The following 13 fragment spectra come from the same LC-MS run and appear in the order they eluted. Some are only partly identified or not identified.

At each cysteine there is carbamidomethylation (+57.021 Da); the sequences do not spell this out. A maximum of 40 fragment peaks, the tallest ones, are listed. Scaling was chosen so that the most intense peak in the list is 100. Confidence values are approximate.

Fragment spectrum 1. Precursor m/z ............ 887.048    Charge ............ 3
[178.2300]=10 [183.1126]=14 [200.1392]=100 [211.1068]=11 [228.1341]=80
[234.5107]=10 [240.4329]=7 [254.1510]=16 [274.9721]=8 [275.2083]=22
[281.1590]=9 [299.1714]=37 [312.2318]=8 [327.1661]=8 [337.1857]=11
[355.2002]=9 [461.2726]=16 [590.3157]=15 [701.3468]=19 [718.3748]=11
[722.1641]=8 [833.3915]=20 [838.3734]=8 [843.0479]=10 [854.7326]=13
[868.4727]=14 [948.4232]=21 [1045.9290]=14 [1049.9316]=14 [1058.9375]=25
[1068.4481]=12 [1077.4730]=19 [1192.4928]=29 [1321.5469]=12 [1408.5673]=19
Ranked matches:
- NLAKPGVTS[Phospho]TSDSEDEDDQEGEKK [doubtful]
- NLAKPGVTSTS[Phospho]DSEDEDDQEGEKK [doubtful]
- NLAKPGVT[Phospho]STSDSEDEDDQEGEKK [doubtful]
- NLAKPGVTST[Phospho]SDSEDEDDQEGEKK [doubtful]
The fragments leave the site open.
What each peak is (best match): a2 200.1392 | b2 228.1341 | b3 299.1714 | y10 1192.4928 | y2 275.2083 | y8 948.4232 | y7 833.3915 | y12 1408.5673 | y6-NH3 701.3468 | y9 1077.4730 | y4 461.2726 | b5-NH3^2 254.1510 | y5 590.3157 | y11 1321.5469 | y6 718.3748 | b2-NH3 211.1068 | internal-PGVT 355.2002 | b3-H2O 281.1590

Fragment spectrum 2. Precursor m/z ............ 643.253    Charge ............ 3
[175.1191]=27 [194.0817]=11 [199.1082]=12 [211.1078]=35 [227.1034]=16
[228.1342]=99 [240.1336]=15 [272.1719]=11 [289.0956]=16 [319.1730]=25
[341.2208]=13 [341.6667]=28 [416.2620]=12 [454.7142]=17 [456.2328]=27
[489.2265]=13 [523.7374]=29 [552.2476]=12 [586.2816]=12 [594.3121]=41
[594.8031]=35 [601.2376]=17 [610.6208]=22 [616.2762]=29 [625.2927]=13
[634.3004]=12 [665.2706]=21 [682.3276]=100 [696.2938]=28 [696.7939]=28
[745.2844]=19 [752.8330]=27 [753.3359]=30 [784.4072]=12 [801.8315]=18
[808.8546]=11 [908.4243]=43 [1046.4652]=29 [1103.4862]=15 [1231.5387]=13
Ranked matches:
- VQLCGAGS[Phospho]S[Phospho]PEPEHGSR [confident]
What each peak is: y6 682.3276 | b2 228.1342 | y8 908.4243 | b2-NH3 211.1078 | y6^2 341.6667 | y1 175.1191 | y4 456.2328 | y3 319.1730 | y13-H3PO4^2 665.2706 | y14-H3PO4^2 745.2844 | y15-H3PO4^2 801.8315 | y11-H3PO4^2 601.2376 | y8^2 454.7142 | internal-CGA 289.0956 | internal-PE 227.1034 | b3 341.2208 | y9-H3PO4^2 489.2265 | internal-PE-CO 199.1082

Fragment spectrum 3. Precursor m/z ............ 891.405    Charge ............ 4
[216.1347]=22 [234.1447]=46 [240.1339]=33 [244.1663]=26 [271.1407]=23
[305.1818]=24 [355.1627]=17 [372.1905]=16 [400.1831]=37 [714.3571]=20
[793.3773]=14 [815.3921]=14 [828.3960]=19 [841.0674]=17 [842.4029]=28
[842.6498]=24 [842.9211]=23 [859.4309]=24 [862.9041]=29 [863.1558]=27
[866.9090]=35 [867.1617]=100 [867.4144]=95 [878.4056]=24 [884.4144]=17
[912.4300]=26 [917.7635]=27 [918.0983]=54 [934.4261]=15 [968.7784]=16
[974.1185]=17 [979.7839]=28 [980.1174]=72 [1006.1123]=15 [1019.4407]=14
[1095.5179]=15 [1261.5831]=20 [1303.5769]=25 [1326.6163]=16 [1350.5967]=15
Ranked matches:
- VGNEKWTEGGGHSREGVDDQES[Phospho]LRPSNQQASK [tentative]
- VGNEKWTEGGGHS[Phospho]REGVDDQESLRPSNQQASK [doubtful]
- VGNEKWT[Phospho]EGGGHSREGVDDQESLRPSNQQASK [doubtful]
The fragments leave the site open.
What each peak is (best match): p-H3PO4^4 M+1 867.1617 | p-H3PO4^4 M+2 867.4144 | y2 234.1447 | b4 400.1831 | p-H3PO4^4 866.9090 | y8-NH3 842.4029 | y8 859.4309 | y3 305.1818 | b3 271.1407 | y2-H2O 216.1347 | b6 714.3571 | a4 372.1905

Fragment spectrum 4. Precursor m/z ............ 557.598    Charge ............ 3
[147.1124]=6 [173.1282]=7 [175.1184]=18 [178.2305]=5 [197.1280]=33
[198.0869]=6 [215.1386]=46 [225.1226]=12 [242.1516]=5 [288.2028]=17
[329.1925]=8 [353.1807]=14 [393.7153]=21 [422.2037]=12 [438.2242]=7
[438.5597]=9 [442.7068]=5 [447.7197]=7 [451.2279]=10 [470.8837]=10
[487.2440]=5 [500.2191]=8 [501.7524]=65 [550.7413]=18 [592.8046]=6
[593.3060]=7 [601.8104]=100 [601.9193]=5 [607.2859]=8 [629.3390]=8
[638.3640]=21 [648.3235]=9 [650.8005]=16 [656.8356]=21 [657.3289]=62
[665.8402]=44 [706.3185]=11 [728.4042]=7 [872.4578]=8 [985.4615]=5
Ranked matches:
- EIQSITDES[Phospho]RGSIR [tentative]
- EIQSITDESRGS[Phospho]IR [tentative]
The fragments leave the site open.
What each peak is (best match): y11-H3PO4^2 601.8104 | y9-H3PO4^2 501.7524 | a2 215.1386 | y12-H3PO4^2 665.8402 | y7-H3PO4^2 393.7153 | y1 175.1184 | y9^2 550.7413 | y2 288.2028 | y11^2 650.8005 | b3-H2O 353.1807 | b2-H2O 225.1226 | y12-NH3^2 706.3185 | y8-H3PO4^2 451.2279 | y10^2 607.2859 | y6-H3PO4^2 329.1925 | y8^2 500.2191 | b9-H3PO4 985.4615 | internal-IQ 242.1516 | y7^2 442.7068

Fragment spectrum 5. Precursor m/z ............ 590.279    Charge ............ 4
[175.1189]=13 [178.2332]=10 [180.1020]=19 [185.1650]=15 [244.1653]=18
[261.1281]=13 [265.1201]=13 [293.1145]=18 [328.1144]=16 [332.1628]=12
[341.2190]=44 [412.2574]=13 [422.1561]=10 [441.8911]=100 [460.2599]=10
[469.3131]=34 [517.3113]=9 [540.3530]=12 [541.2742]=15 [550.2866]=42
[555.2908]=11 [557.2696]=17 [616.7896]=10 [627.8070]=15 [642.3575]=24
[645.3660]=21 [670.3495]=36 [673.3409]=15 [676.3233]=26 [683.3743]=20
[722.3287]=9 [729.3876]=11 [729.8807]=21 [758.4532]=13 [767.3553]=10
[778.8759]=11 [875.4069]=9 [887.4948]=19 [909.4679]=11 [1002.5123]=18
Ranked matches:
- KIM[Oxidation]APPERDMS[Phospho]PPEGDVAPPK [fairly confident]
What each peak is: y3 341.2190 | b12-H3PO4^2 676.3233 | y7 683.3743 | y2 244.1653 | b11-H3PO4^2 627.8070 | y4 412.2574 | internal-IM[Oxidation]A 332.1628 | y9 909.4679 | b4 460.2599 | b16-H3PO4^2 875.4069

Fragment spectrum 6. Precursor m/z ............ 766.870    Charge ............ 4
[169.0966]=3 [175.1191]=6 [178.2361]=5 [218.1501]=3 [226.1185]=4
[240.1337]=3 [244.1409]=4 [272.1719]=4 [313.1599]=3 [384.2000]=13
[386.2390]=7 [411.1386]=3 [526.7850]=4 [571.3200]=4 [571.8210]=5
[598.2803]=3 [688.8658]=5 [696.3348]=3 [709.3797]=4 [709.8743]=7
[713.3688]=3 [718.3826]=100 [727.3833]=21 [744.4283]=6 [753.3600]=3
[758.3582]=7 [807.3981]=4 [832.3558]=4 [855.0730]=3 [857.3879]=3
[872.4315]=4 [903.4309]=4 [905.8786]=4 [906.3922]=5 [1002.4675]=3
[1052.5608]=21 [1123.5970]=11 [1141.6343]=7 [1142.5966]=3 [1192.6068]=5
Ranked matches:
- SAT[Phospho]PATDGRATPATEESTVPATQSSALPAAK [doubtful]
- S[Phospho]ATPATDGRATPATEESTVPATQSSALPAAK [doubtful]
- SATPATDGRAT[Phospho]PATEESTVPATQSSALPAAK [doubtful]
The fragments leave the site open.
What each peak is (best match): y12-H2O 1123.5970 | y4 386.2390 | y12 1141.6343 | y8 744.4283 | y12^2 M+1 571.8210 | y12^2 571.3200 | y2 218.1501 | y23^2 1142.5966

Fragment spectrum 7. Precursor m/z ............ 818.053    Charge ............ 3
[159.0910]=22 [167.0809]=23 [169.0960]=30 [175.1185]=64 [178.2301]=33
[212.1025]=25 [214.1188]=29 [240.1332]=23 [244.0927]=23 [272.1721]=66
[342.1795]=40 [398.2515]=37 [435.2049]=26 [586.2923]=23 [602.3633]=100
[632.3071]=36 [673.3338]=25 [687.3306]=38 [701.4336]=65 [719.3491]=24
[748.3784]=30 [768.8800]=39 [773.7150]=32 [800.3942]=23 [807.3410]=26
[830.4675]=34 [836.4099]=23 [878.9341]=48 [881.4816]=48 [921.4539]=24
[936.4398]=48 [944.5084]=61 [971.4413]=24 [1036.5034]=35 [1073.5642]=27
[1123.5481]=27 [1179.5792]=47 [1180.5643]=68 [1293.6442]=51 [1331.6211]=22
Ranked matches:
- LQRPKEESS[Phospho]EDENEVSNILR [tentative]
- LQRPKEES[Phospho]SEDENEVSNILR [tentative]
The fragments leave the site open.
What each peak is (best match): y5 602.3633 | y6 701.4336 | y1 175.1185 | y8 944.5084 | b7 881.4816 | b3 398.2515 | y7 830.4675 | y9 1073.5642 | y10-NH3^2 586.2923

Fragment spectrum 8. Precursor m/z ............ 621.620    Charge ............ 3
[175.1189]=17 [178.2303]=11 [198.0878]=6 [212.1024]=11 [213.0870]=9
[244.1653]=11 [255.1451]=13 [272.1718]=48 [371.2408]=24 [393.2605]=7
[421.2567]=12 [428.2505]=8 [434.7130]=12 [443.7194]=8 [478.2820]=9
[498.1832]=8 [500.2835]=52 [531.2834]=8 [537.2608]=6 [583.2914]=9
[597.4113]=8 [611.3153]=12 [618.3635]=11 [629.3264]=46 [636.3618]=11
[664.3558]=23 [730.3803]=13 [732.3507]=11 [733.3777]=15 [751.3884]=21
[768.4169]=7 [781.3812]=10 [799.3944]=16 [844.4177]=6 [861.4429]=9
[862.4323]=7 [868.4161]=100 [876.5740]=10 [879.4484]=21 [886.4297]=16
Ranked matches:
- GLLHGWSQSS[Phospho]TEEVPR [leaning]
- GLLHGWSQS[Phospho]STEEVPR [doubtful]
The fragments leave the site open.
What each peak is (best match): y4 500.2835 | y2 272.1718 | y5 629.3264 | y3 371.2408 | b6 664.3558 | b8 879.4484 | b7 751.3884 | y1 175.1189 | y7-H3PO4 799.3944 | y8-H3PO4 886.4297 | b7-H2O 733.3777 | y2-NH3 255.1451 | y6 730.3803 | b4 421.2567 | y5-H2O 611.3153 | a6 636.3618 | b8-H2O 861.4429 | b5 478.2820 | y8-H3PO4^2 443.7194 | a4 393.2605

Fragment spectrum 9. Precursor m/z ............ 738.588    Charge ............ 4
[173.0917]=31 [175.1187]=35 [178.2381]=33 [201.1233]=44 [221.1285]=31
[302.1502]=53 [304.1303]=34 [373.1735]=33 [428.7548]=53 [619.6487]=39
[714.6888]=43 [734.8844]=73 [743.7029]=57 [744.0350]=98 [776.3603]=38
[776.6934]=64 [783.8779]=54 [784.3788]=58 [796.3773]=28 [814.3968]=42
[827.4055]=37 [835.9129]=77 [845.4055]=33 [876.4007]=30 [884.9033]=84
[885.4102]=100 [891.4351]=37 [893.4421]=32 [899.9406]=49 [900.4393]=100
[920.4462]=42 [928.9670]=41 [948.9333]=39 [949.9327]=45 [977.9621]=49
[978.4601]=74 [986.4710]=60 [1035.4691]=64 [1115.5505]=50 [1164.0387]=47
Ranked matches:
- ATFSSMSGLDSVSDSGEGRGS[Phospho]PLREVSR [tentative]
- ATFSSMSGLDSVSDS[Phospho]GEGRGSPLREVSR [doubtful]
The fragments leave the site open.
What each peak is (best match): y16^2 M+1 885.4102 | y16^2 884.9033 | y16-H3PO4^2 835.9129 | y18^2 M+1 978.4601 | y14-H3PO4^2 734.8844 | y22^3 M+1 776.6934 | y19^2 1035.4691 | y19-H3PO4^2 986.4710 | y14^2 M+1 784.3788 | y14^2 783.8779 | y7^2 428.7548 | b3-H2O 302.1502 | y18^2 977.9621 | y22^2 1164.0387 | y18-H3PO4^2 928.9670 | y22^3 776.3603 | y1 175.1187 | internal-SGLD 373.1735 | b2 173.0917 | y16-NH3^2 876.4007

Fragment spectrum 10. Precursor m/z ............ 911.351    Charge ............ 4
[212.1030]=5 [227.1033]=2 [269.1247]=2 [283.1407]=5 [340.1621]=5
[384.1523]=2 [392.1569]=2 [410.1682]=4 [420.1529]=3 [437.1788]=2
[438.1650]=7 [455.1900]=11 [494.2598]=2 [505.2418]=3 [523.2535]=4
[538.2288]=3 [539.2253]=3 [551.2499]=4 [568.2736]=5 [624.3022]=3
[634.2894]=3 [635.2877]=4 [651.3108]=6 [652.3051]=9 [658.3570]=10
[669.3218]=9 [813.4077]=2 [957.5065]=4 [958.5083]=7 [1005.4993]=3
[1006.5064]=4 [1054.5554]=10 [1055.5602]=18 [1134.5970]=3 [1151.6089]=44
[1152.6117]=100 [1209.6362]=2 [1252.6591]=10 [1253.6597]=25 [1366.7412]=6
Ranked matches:
- M[Oxidation]QS[Phospho]IARDSDEGSEEEFFDAHENLYCT[Phospho]EEK [doubtful]
- M[Oxidation]QSIARDS[Phospho]DEGSEEEFFDAHENLYCT[Phospho]EEK [doubtful]
- M[Oxidation]QSIARDSDEGS[Phospho]EEEFFDAHENLYCT[Phospho]EEK [doubtful]
The fragments leave the site open.
What each peak is (best match): b2-CH4SO 212.1030 | b6^2 392.1569
Another precursor seems to contribute: DGPNALTPPPTTPEWVK (2+), giving b4 384.1523 | b5 455.1900 | b6 568.2736 | y5 658.3570 | b7 669.3218 | y8 957.5065 | y9 1054.5554 | y10 1151.6089 | y11 1252.6591

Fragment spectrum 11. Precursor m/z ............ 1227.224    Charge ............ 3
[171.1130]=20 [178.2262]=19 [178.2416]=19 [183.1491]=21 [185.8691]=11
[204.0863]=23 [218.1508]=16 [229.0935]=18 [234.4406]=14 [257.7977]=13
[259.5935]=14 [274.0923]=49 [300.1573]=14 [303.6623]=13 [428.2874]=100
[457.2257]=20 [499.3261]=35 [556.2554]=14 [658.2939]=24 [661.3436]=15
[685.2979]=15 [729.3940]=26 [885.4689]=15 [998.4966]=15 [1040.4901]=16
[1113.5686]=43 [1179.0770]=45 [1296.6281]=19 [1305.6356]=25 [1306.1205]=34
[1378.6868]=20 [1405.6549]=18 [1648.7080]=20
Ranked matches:
- VAEFNNVT[Phospho]PLSEEEVTSVKDMS[Phospho]PSAETEAPLAK [doubtful]
- VAEFNNVTPLSEEEVTS[Phospho]VKDMS[Phospho]PSAETEAPLAK [doubtful]
- VAEFNNVTPLS[Phospho]EEEVTSVKDMS[Phospho]PSAETEAPLAK [doubtful]
The fragments leave the site open.
What each peak is (best match): y4 428.2874 | y5 499.3261 | b2 171.1130 | y2 218.1508 | b3 300.1573

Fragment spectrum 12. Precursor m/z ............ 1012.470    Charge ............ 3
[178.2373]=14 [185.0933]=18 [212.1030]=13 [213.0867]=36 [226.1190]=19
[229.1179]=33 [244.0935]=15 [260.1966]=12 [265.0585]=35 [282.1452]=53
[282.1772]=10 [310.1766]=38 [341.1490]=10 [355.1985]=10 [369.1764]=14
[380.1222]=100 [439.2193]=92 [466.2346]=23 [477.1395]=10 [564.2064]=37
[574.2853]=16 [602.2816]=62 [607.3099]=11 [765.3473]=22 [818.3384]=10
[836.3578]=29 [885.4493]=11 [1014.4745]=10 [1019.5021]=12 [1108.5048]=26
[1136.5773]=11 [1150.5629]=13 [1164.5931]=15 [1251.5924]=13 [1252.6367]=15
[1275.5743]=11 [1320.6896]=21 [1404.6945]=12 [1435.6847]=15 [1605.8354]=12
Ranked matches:
- [Gln->pyro-Glu]-QVVEYYASQGISPGAPRPSTPAMTPSPS[Phospho]P [fairly confident]
What each peak is: y3 380.1222 | b4 439.2193 | b5 602.2816 | y3-H3PO4 282.1452 | b3 310.1766 | y5 564.2064 | y2-H2O 265.0585 | internal-VE 229.1179 | b10 1108.5048 | y5-H3PO4 466.2346 | b6 765.3473 | internal-PGA 226.1190 | y2-H3PO4 185.0933 | a5 574.2853 | y4-H3PO4 369.1764 | y14-H3PO4 1404.6945 | internal-GISP 355.1985

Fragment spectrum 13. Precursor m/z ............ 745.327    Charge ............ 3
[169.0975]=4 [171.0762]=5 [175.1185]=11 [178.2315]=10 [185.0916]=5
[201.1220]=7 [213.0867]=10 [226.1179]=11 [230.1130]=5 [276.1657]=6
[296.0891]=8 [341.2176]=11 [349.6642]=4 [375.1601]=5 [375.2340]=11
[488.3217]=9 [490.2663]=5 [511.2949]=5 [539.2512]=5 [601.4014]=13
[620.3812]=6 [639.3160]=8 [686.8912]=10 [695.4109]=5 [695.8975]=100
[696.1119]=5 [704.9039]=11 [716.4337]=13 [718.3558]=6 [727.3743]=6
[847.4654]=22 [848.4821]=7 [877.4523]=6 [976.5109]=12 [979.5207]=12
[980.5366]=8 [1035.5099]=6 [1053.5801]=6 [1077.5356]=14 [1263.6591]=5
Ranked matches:
- QSLNS[Phospho]PS[Phospho]PGETEMDLLVTR [tentative]
- QS[Phospho]LNSPS[Phospho]PGETEMDLLVTR [doubtful]
- QS[Phospho]LNS[Phospho]PSPGETEMDLLVTR [doubtful]
The fragments leave the site open.
What each peak is (best match): y7 847.4654 | y5 601.4014 | y6 716.4337 | y8 976.5109 | y1 175.1185 | y3 375.2340 | y4 488.3217 | y2 276.1657

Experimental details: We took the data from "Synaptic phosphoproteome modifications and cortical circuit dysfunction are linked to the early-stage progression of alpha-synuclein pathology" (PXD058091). The sample was prepared from Mus musculus. The sample: strain: C57; material: sensorimotor cortex homogenate; treatment: monomeric alpha-synuclein (control); time: 3 months post-injection; extract: phosphopeptide enrichment (PolyMAC). Peptides were generated by digestion with trypsin. MS2 spectra: HCD, acquired on Orbitrap Fusion Lumos.